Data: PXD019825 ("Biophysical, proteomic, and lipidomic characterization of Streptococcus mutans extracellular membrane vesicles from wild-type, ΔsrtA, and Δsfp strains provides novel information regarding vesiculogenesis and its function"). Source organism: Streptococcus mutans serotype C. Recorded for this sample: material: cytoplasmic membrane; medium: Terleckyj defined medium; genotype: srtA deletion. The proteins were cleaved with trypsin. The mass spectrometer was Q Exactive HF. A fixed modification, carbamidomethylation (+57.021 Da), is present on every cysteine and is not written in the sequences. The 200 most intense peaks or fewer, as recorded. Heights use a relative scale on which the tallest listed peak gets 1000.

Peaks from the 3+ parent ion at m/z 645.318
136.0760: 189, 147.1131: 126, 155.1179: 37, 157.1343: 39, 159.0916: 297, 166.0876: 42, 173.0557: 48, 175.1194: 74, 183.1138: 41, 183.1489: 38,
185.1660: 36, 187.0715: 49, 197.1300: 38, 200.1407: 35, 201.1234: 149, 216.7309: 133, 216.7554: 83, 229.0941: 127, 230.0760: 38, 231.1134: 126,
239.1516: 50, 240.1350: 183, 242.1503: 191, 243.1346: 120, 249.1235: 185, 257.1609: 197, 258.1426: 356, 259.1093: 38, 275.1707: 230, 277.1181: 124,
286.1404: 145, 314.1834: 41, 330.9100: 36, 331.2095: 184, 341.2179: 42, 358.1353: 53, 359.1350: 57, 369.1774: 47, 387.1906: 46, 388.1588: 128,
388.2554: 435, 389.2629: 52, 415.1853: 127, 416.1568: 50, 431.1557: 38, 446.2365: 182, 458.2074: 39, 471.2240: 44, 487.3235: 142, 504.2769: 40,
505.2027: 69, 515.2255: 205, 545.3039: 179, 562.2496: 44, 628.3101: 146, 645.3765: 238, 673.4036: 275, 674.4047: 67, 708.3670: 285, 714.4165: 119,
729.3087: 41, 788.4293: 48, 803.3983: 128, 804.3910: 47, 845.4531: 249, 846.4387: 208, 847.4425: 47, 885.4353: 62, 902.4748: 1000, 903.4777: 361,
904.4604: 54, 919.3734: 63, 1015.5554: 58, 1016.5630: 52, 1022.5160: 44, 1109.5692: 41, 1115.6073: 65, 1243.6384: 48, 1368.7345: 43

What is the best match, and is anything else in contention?
GDIEFEGGNIGGDWVIQK 90%

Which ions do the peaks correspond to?
ion	m/z
y1	147.1131
W immonium	159.0916
b2	173.0557
EG internal	187.0715
GGN internal	229.0941
GGD internal	230.0760
IQ internal	242.1503
IE internal	243.1346
EF-CO internal	249.1235
y2-H2O	257.1609
a3	258.1426
EF-H2O internal	259.1093
y2	275.1707
EF internal	277.1181
b3	286.1404
VIQ internal	341.2179
EGGN internal	358.1353
GDW internal	359.1350
a4	387.1906
y3	388.2554
b4	415.1853
GGDW internal	416.1568
y4	487.3235
b5	562.2496
y5	673.4036
y5 13C	674.4047
y6	788.4293
y7	845.4531
y8-NH3	885.4353
y8	902.4748
y8 13C	903.4777
b9	919.3734
y9	1015.5554
y9 13C	1016.5630
y12	1243.6384

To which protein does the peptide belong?
Glutamate--tRNA ligase (gltX, Q8DVX9), residues 174 to 191.

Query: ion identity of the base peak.
m/z 902.4748 is assigned as y8, that is, the last 8 residues (GGDWVIQK), charge 1+.